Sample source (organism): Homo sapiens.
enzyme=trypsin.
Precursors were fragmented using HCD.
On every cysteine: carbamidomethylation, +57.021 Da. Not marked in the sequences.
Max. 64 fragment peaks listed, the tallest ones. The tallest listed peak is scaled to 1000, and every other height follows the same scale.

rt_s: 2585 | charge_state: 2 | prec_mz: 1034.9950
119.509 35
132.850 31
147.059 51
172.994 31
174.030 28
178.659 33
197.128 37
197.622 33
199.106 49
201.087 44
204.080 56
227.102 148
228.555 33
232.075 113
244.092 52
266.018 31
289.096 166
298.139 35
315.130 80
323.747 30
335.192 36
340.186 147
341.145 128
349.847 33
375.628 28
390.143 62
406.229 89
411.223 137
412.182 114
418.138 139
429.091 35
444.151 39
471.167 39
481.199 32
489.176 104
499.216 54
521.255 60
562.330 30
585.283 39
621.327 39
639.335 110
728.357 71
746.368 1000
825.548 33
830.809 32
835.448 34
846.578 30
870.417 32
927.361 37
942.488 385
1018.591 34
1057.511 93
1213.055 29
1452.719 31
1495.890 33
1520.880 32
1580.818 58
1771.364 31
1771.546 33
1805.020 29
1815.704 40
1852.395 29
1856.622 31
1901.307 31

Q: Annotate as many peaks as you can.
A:
335.192 → y3 +STK
406.229 → y4 +A
521.255 → y5 +D
746.368 → y7 +PQ
942.488 → y9 +PV
1057.511 → y10 +D
621.327 → y12 2+ +AL
1580.818 → y15 +PEL
232.075 → b2 +[Carbamyl]-MG
289.096 → b3 +G
418.138 → b4 +E
489.176 → b5 +A
728.357 → y7-H2O
471.167 → b5-H2O
147.059 → a1
204.080 → a2
390.143 → a4
197.128 → internal-PV
199.106 → internal-PE-CO
201.087 → internal-EA
227.102 → internal-PE
244.092 → internal-QD
298.139 → internal-EAP
315.130 → internal-QDA
340.186 → internal-PEL
341.145 → internal-PQD
411.223 → internal-APEL
412.182 → internal-PQDA
499.216 → internal-PQDAS
639.335 → internal-PELALD

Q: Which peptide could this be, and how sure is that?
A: [Carbamyl]-MGGEAPELALDPVPQDASTK, probability 99%